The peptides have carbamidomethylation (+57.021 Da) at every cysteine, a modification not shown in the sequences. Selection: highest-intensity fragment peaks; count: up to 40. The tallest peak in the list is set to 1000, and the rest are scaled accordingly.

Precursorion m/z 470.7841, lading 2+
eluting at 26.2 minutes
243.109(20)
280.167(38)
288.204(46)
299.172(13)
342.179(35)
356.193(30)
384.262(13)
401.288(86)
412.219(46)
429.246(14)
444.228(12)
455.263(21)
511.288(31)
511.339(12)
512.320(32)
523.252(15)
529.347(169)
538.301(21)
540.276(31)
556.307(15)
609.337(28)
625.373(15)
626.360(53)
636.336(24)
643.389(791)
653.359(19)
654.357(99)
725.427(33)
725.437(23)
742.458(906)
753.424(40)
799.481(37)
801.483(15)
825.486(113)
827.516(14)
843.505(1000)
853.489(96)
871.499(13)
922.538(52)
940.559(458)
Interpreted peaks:
288.204,y2+
401.288,y3+
529.347,y4+
643.389,y5+
742.458,y6+
843.505,y7+
412.219,b4+
540.276,b5+
653.359,b6+
384.262,y3-NH3+
511.339,y4-H2O+
512.320,y4-NH3+
626.360,y5-NH3+
725.427,y6-NH3+
825.486,y7-H2O+
280.167,b3-H2O+
523.252,b5-NH3+
636.336,b6-NH3+
940.559,precursor+
243.109,NQ internal
342.179,VNQ internal
356.193,NQL internal
455.263,VNQL internal
Proposed peptide: PTVNQLIR [secure, 99%]
Elemental formula: C41H73N13O12; Calculated monoisotopic mass: 939.5502 Da; Precursor mass error: +3.7 ppm; Matched intensity: 88%; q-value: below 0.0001; Protein: Small ribosomal subunit protein uS12 (rpsL, Q57CQ3); Residues: 2-9; Protein's organism: Brucella abortus; Precursor neutral mass: 939.554 Da

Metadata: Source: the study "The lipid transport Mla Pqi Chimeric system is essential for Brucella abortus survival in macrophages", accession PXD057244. Sample origin: Brucella abortus. Cells lysed with DDM buffer and sonicated; avidin blocking; MpcA-StrepTag affinity purification on MagStrep XT beads; FASP tryptic digestion; LC-MS/MS on a timsTOF Pro. Experimental condition: material: cell lysate; extract: Strep-tag affinity pull-down of MpcA (MagStrep XT beads). The digestion used trypsin. Spectrometer: timsTOF Pro.